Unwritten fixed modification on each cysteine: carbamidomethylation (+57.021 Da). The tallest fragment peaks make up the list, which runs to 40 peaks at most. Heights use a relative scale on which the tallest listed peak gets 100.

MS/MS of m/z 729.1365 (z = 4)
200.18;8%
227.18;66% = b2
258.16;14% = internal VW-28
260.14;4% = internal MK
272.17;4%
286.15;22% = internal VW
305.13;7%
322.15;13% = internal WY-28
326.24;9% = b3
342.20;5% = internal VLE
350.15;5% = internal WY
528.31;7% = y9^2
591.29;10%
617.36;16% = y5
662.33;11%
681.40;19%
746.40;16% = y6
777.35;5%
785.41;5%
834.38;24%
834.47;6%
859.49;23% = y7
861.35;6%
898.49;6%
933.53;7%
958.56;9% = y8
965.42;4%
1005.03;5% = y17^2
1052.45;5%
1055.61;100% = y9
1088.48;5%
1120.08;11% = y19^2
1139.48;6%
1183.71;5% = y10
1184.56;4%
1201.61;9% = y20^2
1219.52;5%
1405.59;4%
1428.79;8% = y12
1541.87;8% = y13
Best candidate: ILVWYTEGSHWINMKPVLETLIDR
Reliability: 0.99
PTMs: none
Theoretical neutral mass: 2912.5259 Da
Precursor error: -3.1 ppm
Bonds covered: 13 of 23
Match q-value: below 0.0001
Order not shown by the fragments: T6-E7, G8-W11, N13-M14, T20-R24

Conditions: Sampled organism(s): Dicentrarchus labrax. Experimental condition: material: liver; time: 85 days of feeding. Digestion: trypsin. Recorded on Q Exactive.